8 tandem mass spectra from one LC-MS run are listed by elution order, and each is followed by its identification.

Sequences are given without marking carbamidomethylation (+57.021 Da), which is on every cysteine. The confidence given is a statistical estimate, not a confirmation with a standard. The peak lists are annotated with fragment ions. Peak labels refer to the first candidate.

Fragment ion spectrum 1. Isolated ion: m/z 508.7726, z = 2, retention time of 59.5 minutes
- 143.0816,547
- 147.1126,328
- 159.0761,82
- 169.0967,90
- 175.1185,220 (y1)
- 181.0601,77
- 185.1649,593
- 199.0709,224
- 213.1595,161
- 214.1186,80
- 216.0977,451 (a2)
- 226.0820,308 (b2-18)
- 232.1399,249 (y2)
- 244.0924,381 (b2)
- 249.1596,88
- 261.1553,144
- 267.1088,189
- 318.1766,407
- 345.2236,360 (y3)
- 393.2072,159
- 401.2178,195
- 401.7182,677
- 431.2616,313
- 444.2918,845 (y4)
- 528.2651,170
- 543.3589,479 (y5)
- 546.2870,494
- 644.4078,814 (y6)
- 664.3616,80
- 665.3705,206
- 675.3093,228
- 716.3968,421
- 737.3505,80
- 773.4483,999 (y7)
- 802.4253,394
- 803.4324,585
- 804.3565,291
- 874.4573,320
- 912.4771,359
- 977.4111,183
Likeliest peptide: NEETVVIGR
ID confidence: 99%
Close rivals: none close
Theoretical neutral mass: 1015.5298 Da; Stretches of unproven order: N1-E2

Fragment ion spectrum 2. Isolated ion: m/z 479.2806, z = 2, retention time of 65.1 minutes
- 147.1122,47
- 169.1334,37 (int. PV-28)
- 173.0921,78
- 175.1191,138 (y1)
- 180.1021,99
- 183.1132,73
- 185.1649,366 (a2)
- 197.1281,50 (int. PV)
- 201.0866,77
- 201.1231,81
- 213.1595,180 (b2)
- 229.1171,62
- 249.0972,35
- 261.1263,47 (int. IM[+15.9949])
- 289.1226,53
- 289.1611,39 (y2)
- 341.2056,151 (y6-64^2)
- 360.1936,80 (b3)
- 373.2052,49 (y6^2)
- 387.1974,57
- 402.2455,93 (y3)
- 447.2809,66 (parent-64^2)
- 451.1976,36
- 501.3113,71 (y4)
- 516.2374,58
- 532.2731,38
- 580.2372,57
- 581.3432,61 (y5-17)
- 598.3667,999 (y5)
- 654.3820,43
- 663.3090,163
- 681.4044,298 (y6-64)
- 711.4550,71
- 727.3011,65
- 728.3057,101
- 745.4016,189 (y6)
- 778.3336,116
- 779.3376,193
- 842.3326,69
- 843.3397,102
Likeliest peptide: VIM[+15.9949]PVLNR
ID confidence: 99%
Close rivals: none close
Theoretical neutral mass: 956.5477 Da; Stretches of unproven order: V1-I2

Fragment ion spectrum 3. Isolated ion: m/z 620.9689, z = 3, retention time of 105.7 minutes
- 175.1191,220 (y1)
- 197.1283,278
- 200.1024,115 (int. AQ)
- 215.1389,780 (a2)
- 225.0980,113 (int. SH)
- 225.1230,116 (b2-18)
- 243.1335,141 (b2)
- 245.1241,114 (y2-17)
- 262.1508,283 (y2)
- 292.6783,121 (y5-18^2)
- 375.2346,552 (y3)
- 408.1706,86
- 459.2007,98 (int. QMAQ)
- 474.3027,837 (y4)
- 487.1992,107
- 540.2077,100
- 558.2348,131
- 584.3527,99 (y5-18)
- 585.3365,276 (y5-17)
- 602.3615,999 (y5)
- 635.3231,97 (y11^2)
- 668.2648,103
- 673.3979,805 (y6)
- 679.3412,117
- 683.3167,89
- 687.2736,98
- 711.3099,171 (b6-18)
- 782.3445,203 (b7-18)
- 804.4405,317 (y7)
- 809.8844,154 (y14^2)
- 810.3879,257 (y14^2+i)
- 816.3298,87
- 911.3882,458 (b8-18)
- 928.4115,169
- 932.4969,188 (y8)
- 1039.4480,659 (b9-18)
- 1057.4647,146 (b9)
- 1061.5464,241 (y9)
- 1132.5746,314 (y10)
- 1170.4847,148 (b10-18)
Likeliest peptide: ELFDSHAEQMAQVISR
ID confidence: 99%
Close rivals: none close
Theoretical neutral mass: 1859.8836 Da; Stretches of unproven order: E1-L2, F3-S5

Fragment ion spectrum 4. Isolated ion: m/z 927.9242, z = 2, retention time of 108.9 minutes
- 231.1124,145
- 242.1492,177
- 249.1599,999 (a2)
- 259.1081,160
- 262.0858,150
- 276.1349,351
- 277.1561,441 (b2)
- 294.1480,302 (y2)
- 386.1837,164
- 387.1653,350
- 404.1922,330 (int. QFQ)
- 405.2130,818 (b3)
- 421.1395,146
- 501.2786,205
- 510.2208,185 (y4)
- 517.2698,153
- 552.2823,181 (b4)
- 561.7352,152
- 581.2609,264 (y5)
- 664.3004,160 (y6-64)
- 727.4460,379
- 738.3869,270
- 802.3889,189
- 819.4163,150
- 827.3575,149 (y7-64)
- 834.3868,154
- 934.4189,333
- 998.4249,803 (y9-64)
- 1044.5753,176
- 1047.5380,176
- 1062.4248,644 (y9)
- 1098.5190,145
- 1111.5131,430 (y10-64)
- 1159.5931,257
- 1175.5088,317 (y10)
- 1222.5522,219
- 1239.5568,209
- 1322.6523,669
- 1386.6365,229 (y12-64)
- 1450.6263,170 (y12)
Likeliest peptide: YIQFQIGNYM[+15.9949]ATDM[+15.9949]K
ID confidence: 99%
Close rivals: none close
Theoretical neutral mass: 1853.8328 Da; Stretches of unproven order: Y1-I2, G7-M10, T12-D13, M14-K15

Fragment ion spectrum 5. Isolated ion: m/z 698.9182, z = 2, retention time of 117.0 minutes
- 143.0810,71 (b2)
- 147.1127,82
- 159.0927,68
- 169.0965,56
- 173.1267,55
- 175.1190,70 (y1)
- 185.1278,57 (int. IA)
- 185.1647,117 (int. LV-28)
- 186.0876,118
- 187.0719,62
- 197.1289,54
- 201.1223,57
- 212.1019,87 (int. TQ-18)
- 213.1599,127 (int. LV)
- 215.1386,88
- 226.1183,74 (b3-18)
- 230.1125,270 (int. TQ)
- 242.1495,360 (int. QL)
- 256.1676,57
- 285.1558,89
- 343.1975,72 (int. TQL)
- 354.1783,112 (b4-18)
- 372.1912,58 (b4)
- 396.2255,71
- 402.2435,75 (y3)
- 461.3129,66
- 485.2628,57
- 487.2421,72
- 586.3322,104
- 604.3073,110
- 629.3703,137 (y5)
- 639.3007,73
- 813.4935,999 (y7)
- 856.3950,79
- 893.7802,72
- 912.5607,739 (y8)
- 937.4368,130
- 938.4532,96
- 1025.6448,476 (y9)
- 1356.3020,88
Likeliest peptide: AATQLVIAQVLNR
ID confidence: 99%
Close rivals: none close
Theoretical neutral mass: 1395.8198 Da; Stretches of unproven order: T3-Q4, I7-A8, Q9-V10, L11-N12

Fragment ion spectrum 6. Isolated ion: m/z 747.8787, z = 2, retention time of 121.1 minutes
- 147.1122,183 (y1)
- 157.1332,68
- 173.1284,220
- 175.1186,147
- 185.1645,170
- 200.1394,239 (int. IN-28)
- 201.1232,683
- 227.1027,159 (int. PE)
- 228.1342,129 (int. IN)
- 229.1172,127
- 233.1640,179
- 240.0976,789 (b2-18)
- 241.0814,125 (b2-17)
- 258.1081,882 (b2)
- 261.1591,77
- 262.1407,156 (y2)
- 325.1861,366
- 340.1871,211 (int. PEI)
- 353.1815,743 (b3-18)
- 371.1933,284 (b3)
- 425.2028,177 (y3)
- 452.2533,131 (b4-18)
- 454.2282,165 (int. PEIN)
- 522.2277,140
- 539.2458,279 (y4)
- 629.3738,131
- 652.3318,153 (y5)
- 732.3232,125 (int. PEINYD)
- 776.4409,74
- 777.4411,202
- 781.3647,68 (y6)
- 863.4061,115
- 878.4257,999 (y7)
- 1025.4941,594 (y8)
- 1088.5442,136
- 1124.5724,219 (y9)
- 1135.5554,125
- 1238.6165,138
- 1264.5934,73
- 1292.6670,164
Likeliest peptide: EQIVFPEINYDK
ID confidence: 99%
Close rivals: none close
Theoretical neutral mass: 1493.7402 Da; Stretches of unproven order: E1-Q2

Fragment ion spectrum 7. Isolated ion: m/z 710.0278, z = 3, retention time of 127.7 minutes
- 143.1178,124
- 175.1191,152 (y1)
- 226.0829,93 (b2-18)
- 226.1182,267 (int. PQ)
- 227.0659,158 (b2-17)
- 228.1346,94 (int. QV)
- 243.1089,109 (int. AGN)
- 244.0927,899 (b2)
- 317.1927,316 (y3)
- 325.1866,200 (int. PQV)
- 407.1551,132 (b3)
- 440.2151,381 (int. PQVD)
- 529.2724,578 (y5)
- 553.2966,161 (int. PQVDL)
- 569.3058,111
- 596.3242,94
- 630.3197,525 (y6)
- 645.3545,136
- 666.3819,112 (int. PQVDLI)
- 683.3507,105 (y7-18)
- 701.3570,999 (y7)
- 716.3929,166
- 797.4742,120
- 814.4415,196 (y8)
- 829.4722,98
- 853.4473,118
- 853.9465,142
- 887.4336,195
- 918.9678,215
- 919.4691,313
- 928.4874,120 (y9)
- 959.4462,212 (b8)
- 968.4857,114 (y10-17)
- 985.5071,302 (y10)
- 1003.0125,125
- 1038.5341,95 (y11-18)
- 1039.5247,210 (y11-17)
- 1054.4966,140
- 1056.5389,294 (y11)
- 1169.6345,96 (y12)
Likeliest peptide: DQYPQVDLIAGNLATPDAAR
ID confidence: 99%
Close rivals: none close
Theoretical neutral mass: 2127.0596 Da; Stretches of unproven order: D1-Q2, P4-L8, P16-D17

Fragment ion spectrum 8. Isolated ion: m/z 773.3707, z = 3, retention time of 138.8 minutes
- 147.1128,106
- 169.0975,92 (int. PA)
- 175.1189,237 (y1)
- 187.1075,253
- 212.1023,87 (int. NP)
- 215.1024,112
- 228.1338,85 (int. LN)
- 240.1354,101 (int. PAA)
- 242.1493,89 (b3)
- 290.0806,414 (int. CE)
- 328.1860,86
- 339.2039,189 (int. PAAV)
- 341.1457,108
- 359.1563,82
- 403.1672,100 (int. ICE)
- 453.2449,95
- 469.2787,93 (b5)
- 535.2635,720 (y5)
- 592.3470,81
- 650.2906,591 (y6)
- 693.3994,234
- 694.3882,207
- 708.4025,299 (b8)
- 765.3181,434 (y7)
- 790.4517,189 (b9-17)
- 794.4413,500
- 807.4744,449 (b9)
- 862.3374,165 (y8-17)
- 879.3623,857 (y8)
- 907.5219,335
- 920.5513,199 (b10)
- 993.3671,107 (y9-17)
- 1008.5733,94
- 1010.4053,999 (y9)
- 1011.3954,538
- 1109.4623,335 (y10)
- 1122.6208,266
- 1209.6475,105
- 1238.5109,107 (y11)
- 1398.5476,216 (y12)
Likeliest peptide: LAGLNPAAVICEVMNDDGTMAR
ID confidence: 99%
Close rivals: none close
Theoretical neutral mass: 2317.0865 Da; Stretches of unproven order: L1-G3, L4-N5, P6-A8, G18-A21
Probable second peptide in the scan: VDGSVSVLVDVQNTLTTNAFLK [z=3] - y1 147.1128, b2 215.1024, b4 359.1563, y5 592.3470, y7 794.4413, y8 907.5219, y9 1008.5733, y10 1122.6208

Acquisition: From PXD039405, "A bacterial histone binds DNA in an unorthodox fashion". The sample: organism: Bdellovibrio bacteriovorus; material: cells; extract: whole cell extract; method: Q Exactive, HCD, 120 min gradient. Proteins were cut into peptides with trypsin. The experiment used HCD for fragmentation.